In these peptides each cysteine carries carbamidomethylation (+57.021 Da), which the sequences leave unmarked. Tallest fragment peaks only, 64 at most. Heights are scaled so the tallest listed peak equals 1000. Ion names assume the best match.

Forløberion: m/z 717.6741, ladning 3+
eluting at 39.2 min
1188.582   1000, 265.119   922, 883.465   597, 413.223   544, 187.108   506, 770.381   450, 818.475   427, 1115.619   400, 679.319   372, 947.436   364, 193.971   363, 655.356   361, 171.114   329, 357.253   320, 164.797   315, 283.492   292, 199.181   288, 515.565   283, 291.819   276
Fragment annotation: 265.12: a2+ | 413.22: y3+ | 655.36: y5+ | 770.38: y6+ | 883.47: y7+ | 1188.58: y10+
Candidate sequences:
  YENDLNTLSSMLDELHTR - 0.90
Modifications: none | Calculated monoisotopic mass: 2149.9950 Da | Matched intensity: 46% | Measured neutral mass: 2150.000 Da | Stretches of unproven order: Y1-L8, S9-M11, E14-L15, H16-R18

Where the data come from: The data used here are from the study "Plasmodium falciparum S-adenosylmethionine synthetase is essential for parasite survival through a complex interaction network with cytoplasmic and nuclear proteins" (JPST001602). Conditions of this sample: organism: Plasmodium falciparum; strain: NF54; extract: streptavidin pull-down of biotinylated proteins; method: nanoLC-MS/MS Orbitrap Exploris 480 DDA positive mode. The digesting enzyme was trypsin. The fragmentation method was HCD.